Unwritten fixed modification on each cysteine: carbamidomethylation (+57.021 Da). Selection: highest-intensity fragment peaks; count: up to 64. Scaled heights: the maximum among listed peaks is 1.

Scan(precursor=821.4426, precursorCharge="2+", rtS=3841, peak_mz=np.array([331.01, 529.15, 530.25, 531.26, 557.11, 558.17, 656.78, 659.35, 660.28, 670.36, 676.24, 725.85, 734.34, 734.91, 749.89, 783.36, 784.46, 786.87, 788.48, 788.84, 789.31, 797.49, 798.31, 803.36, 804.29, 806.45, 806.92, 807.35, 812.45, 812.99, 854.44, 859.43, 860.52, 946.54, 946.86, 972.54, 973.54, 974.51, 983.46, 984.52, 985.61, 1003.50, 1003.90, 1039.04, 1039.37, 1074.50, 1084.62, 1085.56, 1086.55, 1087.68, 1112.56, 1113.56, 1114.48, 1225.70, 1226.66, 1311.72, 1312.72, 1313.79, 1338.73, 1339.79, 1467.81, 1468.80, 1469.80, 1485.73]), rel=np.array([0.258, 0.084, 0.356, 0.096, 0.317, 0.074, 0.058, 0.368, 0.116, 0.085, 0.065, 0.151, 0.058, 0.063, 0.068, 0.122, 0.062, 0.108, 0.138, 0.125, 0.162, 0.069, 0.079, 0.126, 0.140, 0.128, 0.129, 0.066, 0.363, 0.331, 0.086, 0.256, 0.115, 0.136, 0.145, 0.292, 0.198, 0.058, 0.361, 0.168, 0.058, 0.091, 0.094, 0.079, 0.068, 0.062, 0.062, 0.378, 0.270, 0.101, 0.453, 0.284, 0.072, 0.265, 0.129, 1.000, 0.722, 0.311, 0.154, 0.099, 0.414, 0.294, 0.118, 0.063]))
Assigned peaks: 530.25 [y4]; 531.26 [y4 M+1]; 557.11 [b5]; 558.17 [b5 M+1]; 659.35 [y5]; 660.28 [y5 M+1]; 670.36 [b6]; 783.36 [b7]; 784.46 [b7 M+1]; 788.48 [y6]; 812.45 [p-H2O++]; 854.44 [b8]; 859.43 [y7]; 860.52 [y7 M+1]; 972.54 [y8]; 973.54 [y8 M+1]; 983.46 [b9]; 984.52 [b9 M+1]; 1084.62 [a10]; 1085.56 [y9]; 1086.55 [y9 M+1]; 1112.56 [b10]; 1113.56 [b10 M+1]; 1225.70 [b11]; 1226.66 [b11 M+1]; 1311.72 [y11]; 1312.72 [y11 M+1]; 1338.73 [b12]; 1339.79 [b12 M+1]; 1467.81 [y12]; 1468.80 [y12 M+1]
Proposed peptide: SSRPEILAEEIIER 0.99
Intensity explained: 68%; Backbone bonds with an ion: 10 of 13; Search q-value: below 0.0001; Observed mass: 1640.871 Da; Residues the ladder does not order: P4-E5, E13-R14

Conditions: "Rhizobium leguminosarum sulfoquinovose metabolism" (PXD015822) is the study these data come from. The sample was obtained from Rhizobium cf. leguminosarum. Experimental condition: material: whole cell lysate; treatment: sulfoquinovose. Protein digestion was performed with trypsin. Fragmentation by CID; spectra measured on LTQ Orbitrap Elite. Low-resolution MS/MS; allow 0.5 m/z on fragment masses.